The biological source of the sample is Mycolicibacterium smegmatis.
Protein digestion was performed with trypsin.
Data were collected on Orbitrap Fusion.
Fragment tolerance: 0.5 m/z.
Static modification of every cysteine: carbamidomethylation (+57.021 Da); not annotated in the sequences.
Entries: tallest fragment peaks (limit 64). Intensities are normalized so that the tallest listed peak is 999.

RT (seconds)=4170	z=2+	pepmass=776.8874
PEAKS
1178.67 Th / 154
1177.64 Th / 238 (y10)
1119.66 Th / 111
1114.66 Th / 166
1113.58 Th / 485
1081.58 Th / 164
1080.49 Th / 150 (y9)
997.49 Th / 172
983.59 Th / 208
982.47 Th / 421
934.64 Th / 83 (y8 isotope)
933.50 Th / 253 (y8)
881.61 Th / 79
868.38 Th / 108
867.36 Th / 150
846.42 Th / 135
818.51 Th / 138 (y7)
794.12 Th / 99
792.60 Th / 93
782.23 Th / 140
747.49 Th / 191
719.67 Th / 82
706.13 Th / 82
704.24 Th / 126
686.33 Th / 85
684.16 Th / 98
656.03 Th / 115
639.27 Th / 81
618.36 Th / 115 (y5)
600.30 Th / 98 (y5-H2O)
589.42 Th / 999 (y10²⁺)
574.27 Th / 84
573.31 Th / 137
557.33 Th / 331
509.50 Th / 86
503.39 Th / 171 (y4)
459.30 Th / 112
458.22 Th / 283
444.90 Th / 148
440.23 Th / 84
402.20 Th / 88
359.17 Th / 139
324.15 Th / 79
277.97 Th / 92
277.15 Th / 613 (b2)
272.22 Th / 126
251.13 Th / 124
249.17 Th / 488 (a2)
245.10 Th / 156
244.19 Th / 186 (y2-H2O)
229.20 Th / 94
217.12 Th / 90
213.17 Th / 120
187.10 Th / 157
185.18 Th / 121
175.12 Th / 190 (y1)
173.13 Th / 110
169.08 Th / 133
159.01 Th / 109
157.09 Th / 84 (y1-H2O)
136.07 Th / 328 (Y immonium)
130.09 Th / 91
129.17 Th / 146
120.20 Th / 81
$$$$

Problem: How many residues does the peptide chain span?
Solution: Peptide length = 13 residues.

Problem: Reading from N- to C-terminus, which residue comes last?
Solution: R = arginine.

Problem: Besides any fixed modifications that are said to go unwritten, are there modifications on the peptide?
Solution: Yes. Modification list: oxidation on M5.

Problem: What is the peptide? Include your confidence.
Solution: LYVPM(+15.99)DSLDQLSR
Estimated probability: 99%

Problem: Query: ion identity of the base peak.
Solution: m/z 589.42 corresponds to y10²⁺, i.e. the last 10 residues (PMDSLDQLSR), charge 2+.

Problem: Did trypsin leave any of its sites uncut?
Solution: None present.

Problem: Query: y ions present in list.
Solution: y1, y4, y5, y7, y8, y9 and y10.